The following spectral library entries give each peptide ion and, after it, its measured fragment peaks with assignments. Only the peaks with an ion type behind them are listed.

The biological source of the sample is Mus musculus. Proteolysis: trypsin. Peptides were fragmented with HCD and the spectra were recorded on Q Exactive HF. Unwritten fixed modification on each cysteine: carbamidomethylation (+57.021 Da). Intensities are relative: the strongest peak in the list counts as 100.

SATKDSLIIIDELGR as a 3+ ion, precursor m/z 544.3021
175.119 76 y1
474.265 60 y4
589.293 100 y5
702.374 70 y6
703.361 57 b7
815.461 50 y7
816.442 58 b8
Assignment confidence: 99%

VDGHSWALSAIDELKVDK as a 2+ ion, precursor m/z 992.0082
129.102 100 y1-H2O
130.086 11 y1-NH3
147.112 17 y1
195.088 14 internal-GH
225.097 14 internal-HS
262.138 32 y2
282.118 14 internal-GHS
361.206 13 y3
381.187 67 a4
409.181 48 b4
489.300 34 y4
496.214 51 b5
602.391 12 y5
664.279 16 b6-H2O
682.291 13 b6
753.328 37 b7
846.451 13 y7
866.412 14 b8
1117.605 54 y10
1230.680 37 y11
1301.713 44 y12
1574.821 36 y14
Assignment confidence: 99%